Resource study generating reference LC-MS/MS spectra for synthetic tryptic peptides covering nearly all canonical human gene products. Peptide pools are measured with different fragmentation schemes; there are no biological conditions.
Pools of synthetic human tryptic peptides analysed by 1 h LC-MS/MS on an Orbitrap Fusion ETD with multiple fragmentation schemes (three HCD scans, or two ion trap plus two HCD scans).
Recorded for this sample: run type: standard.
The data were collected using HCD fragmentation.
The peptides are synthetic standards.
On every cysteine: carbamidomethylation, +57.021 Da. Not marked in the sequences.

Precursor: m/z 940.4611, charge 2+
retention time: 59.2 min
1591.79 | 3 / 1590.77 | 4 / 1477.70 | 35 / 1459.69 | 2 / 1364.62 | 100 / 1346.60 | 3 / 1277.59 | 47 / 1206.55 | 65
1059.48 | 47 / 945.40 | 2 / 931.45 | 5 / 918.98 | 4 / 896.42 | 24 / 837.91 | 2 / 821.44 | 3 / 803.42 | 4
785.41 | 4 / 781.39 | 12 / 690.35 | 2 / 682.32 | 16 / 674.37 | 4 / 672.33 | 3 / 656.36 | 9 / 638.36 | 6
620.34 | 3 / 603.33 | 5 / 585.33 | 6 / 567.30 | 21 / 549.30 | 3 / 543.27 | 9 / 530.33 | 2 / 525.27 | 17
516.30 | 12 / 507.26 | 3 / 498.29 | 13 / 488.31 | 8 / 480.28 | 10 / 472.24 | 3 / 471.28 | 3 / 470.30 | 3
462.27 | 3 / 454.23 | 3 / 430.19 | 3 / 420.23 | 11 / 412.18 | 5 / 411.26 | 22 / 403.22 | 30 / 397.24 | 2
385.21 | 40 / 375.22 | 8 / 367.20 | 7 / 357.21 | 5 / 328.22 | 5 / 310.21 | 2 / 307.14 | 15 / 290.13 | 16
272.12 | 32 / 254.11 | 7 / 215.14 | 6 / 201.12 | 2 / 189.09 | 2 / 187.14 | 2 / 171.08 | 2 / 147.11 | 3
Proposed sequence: STTLLSAFYDVDFLCK - 0.99
Molecular formula: C86H130N18O27S
Precursor error: +0.2 ppm
Cleavages seen: 14 of 15
Peak identities: 147.11 -> y1 | 171.08 -> b2-H2O | 187.14 -> internal TL-CO | 189.09 -> b2 | 201.12 -> internal LS | 215.14 -> internal TL | 272.12 -> b3-H2O | 290.13 -> b3 | 307.14 -> y2 | 310.21 -> internal TLL-H2O | 328.22 -> internal TLL | 375.22 -> a4 | 385.21 -> b4-H2O | 403.22 -> b4 | 420.23 -> y3 | 488.31 -> a5 | 498.29 -> b5-H2O | 516.30 -> b5 | 567.30 -> y4 | 585.33 -> b6-H2O | 603.33 -> b6 | 656.36 -> b7-H2O | 674.37 -> b7 | 682.32 -> y5 | 781.39 -> y6 | 803.42 -> b8-H2O | 821.44 -> b8 | 837.91 -> y14-NH3²⁺ | 896.42 -> y7 | 931.45 -> prec-H2O²⁺ | 1059.48 -> y8 | 1206.55 -> y9 | 1277.59 -> y10 | 1346.60 -> y11-H2O | 1364.62 -> y11 | 1459.69 -> y12-H2O | 1477.70 -> y12